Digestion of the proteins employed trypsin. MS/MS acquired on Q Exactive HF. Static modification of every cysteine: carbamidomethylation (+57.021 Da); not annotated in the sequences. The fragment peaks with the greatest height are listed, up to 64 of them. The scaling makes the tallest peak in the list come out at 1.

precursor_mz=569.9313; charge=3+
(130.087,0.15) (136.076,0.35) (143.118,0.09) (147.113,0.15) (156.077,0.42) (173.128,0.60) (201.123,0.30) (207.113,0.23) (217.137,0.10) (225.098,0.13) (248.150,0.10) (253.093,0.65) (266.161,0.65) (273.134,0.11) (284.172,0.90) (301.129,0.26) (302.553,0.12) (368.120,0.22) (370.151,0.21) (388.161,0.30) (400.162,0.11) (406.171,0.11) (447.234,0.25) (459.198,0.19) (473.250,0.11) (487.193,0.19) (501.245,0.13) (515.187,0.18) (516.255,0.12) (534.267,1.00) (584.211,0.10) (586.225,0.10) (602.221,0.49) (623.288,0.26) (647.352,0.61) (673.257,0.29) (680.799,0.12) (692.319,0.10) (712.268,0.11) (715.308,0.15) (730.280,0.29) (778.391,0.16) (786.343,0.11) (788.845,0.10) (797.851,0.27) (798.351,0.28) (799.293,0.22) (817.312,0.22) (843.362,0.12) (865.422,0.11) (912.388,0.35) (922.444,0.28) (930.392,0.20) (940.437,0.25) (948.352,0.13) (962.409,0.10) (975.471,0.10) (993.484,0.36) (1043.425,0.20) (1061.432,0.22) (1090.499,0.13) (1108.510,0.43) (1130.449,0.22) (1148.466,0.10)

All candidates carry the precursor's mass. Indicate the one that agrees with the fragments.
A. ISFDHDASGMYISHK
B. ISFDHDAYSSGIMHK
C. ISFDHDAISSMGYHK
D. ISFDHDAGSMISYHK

D, ISFDHDAGSMISYHK. Matched b and y ion counts: 15 for A, 11 for B, 12 for C and 19 for D.

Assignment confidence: 0.99
Peak annotations: 130.09 -> y1-NH3 | 136.08 -> Imm-Y | 147.11 -> y1 | 173.13 -> a2 | 201.12 -> b2 | 225.10 -> int DH-CO | 253.09 -> int DH | 266.16 -> y2-H2O | 273.13 -> int YH-CO | 284.17 -> y2 | 301.13 -> int YH | 368.12 -> int DHD | 370.15 -> int SYH-H2O | 388.16 -> int SYH | 400.16 -> int FDH | 447.23 -> y3 | 487.19 -> int SFDH | 501.25 -> int ISYH | 515.19 -> int FDHD | 516.26 -> y4-H2O | 534.27 -> y4 | 623.29 -> y11 2+ | 647.35 -> y5 | 680.80 -> y12 2+ | 715.31 -> b6 | 778.39 -> y6 | 786.34 -> b7 | 788.85 -> y14-H2O 2+ | 797.85 -> y14 2+ | 798.35 -> y14 2+ isotope | 843.36 -> b8 | 865.42 -> y7 | 912.39 -> b9-H2O | 922.44 -> y8 | 930.39 -> b9 | 975.47 -> y9-H2O | 993.48 -> y9 | 1043.43 -> b10-H2O | 1061.43 -> b10 | 1090.50 -> y10-H2O | 1108.51 -> y10